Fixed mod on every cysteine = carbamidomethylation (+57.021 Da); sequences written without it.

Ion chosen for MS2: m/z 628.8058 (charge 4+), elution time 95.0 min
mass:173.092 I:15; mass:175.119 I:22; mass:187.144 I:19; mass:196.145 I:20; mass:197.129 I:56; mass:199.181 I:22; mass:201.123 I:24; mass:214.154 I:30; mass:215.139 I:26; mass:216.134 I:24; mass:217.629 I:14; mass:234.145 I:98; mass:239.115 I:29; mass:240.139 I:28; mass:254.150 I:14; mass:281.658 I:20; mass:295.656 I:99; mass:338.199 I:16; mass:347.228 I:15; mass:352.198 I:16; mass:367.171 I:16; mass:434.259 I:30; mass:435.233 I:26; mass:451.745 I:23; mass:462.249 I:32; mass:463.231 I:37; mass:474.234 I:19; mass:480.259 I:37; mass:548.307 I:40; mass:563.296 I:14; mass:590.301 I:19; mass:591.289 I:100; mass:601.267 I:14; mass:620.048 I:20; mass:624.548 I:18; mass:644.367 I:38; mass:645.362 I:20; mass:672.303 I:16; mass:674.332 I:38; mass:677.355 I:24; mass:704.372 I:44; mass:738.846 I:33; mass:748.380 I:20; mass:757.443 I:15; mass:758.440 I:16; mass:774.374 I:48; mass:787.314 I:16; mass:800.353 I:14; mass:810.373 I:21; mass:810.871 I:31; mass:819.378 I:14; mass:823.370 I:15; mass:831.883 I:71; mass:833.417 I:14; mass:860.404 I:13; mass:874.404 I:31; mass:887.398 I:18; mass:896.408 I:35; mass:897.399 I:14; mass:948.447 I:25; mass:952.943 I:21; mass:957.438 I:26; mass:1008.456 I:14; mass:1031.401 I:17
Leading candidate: QLTHQLEDAEERADQAENSLSK
Confidence: firm, 99%
Alternatives: none
Mods: none; Monoisotopic mass: 2511.1837 Da; Mass error: +4.1 ppm; Share of listed intensity explained: 73%; Precursor neutral mass: 2511.194 Da
Peak labels:
mass:173.092 I:15 ann:?; mass:175.119 I:22 ann:?; mass:187.144 I:19 ann:internal-LT-28; mass:196.145 I:20 ann:?; mass:197.129 I:56 ann:internal-LT-18; mass:199.181 I:22 ann:?; mass:201.123 I:24 ann:internal-SL; mass:214.154 I:30 ann:a2; mass:215.139 I:26 ann:internal-LT; mass:216.134 I:24 ann:y2-18; mass:217.629 I:14 ann:?; mass:234.145 I:98 ann:y2; mass:239.115 I:29 ann:internal-TH; mass:240.139 I:28 ann:?; mass:254.150 I:14 ann:?; mass:281.658 I:20 ann:?; mass:295.656 I:99 ann:b5-18^2+; mass:338.199 I:16 ann:?; mass:347.228 I:15 ann:y3; mass:352.198 I:16 ann:b6-18^2+; mass:367.171 I:16 ann:internal-THQ; mass:434.259 I:30 ann:y4; mass:435.233 I:26 ann:?; mass:451.745 I:23 ann:?; mass:462.249 I:32 ann:b4-18; mass:463.231 I:37 ann:b4-17; mass:474.234 I:19 ann:b8-18^2+; mass:480.259 I:37 ann:b4; mass:548.307 I:40 ann:y5; mass:563.296 I:14 ann:?; mass:590.301 I:19 ann:b5-18; mass:591.289 I:100 ann:b5-17; mass:601.267 I:14 ann:?; mass:620.048 I:20 ann:?; mass:624.548 I:18 ann:p-17^4+; mass:644.367 I:38 ann:?; mass:645.362 I:20 ann:?; mass:672.303 I:16 ann:?; mass:674.332 I:38 ann:y12^2+; mass:677.355 I:24 ann:y6; mass:704.372 I:44 ann:b6-17; mass:738.846 I:33 ann:y13^2+; mass:748.380 I:20 ann:y7; mass:757.443 I:15 ann:?; mass:758.440 I:16 ann:?; mass:774.374 I:48 ann:y14^2+; mass:787.314 I:16 ann:?; mass:800.353 I:14 ann:?; mass:810.373 I:21 ann:b14-17^2+; mass:810.871 I:31 ann:b14-17^2+ isotope; mass:819.378 I:14 ann:?; mass:823.370 I:15 ann:y15-17^2+; mass:831.883 I:71 ann:y15^2+; mass:833.417 I:14 ann:b7-17; mass:860.404 I:13 ann:?; mass:874.404 I:31 ann:b15-17^2+; mass:887.398 I:18 ann:y16-18^2+; mass:896.408 I:35 ann:y16^2+; mass:897.399 I:14 ann:?; mass:948.447 I:25 ann:b8-17; mass:952.943 I:21 ann:y17^2+; mass:957.438 I:26 ann:?; mass:1008.456 I:14 ann:y18-17^2+; mass:1031.401 I:17 ann:?

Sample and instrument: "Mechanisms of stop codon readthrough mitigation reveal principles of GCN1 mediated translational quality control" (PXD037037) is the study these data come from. Organisms in this study: Caenorhabditis elegans and Homo sapiens. Proteins were digested with trypsin. Peptides were fragmented with HCD and the spectra were recorded on Q Exactive HF.